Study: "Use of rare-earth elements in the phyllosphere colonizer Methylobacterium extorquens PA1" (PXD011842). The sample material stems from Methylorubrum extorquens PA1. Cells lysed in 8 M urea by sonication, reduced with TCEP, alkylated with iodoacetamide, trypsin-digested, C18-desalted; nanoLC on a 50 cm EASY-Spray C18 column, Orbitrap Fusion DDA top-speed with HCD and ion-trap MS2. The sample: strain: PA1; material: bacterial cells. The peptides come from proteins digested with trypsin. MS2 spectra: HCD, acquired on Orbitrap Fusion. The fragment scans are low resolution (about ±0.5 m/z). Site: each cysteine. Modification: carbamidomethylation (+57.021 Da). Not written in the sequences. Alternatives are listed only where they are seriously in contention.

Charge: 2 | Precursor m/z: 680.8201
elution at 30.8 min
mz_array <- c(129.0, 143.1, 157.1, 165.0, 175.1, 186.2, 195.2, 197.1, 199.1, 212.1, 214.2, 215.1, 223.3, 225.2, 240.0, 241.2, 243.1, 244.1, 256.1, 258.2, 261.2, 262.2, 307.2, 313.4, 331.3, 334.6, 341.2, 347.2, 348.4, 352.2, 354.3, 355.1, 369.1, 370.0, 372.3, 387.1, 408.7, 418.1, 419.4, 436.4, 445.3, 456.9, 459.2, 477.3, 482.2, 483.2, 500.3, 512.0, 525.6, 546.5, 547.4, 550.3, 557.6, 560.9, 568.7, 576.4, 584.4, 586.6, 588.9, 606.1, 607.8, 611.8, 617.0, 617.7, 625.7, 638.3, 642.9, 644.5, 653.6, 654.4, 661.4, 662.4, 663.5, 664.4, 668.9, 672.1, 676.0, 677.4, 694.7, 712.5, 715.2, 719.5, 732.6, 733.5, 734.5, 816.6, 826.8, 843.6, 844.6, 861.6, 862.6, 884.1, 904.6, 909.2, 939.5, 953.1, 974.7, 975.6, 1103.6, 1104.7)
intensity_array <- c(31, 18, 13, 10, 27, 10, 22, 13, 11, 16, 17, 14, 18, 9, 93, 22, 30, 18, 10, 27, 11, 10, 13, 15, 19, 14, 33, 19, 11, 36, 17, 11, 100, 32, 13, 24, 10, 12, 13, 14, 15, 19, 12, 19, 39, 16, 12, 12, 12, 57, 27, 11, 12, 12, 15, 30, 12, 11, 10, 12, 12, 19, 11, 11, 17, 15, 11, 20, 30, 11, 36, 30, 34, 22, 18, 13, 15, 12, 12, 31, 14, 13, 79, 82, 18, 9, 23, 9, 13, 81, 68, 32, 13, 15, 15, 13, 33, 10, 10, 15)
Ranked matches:
  EQELEADTNGVR 0.99
Elemental formula: C54H89N17O24
Monoisotopic mass: 1359.6266 Da
Error: -0.7 ppm
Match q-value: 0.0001
Residues the ladder does not order: E1-Q2, G10-V11
Assignments: y1+ = 175.1, b2+ = 258.2, y3-H2O+ = 313.4, y3+ = 331.3, b3-H2O+ = 369.1, b3-H2O+ isotope = 370.0, b3+ = 387.1, y4+ = 445.3, b4+ = 500.3, y5+ = 546.5, y5+ isotope = 547.4, y6+ = 661.4, parent-H2O++ = 672.1, y7+ = 732.6, y8+ = 861.6, y9+ = 974.7, y9+ isotope = 975.6, y10+ = 1103.6